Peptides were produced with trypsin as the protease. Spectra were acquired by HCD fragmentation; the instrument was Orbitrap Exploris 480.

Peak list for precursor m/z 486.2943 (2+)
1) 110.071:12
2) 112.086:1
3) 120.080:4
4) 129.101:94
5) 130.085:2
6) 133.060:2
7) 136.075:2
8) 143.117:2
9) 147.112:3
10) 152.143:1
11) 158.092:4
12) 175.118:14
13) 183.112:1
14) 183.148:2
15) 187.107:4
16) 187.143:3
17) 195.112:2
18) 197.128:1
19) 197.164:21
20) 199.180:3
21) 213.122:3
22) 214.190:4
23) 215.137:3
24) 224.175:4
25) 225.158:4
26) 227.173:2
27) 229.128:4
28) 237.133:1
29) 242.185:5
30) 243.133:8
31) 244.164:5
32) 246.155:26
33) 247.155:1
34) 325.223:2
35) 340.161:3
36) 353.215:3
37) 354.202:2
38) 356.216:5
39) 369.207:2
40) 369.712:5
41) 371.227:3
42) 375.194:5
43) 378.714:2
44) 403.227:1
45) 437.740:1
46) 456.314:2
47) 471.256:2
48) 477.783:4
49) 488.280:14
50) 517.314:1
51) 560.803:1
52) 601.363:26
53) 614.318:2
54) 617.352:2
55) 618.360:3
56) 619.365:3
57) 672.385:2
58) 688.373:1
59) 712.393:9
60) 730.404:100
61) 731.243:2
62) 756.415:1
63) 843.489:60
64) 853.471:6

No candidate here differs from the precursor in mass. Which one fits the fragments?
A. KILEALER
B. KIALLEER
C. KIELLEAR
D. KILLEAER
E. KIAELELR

KIELLEAR, candidate C. Matched b and y ion counts: 5 for A, 4 for B, 9 for C, 5 for D and 4 for E.

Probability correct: 0.99
Fragment annotation:
175.118,y1
246.155,y2
375.194,y3
488.280,y4
601.363,y5
730.404,y6
843.489,y7
242.185,b2
371.227,b3
158.092,y1-17
229.128,y2-17
471.256,y4-17
712.393,y6-18
224.175,b2-18
225.158,b2-17
353.215,b3-18
354.202,b3-17
214.190,a2
477.783,precursor-17^2
199.180,internal LL-28
215.137,internal IE-28
227.173,internal LL
243.133,internal IE
356.216,internal IEL
112.086,imm R-17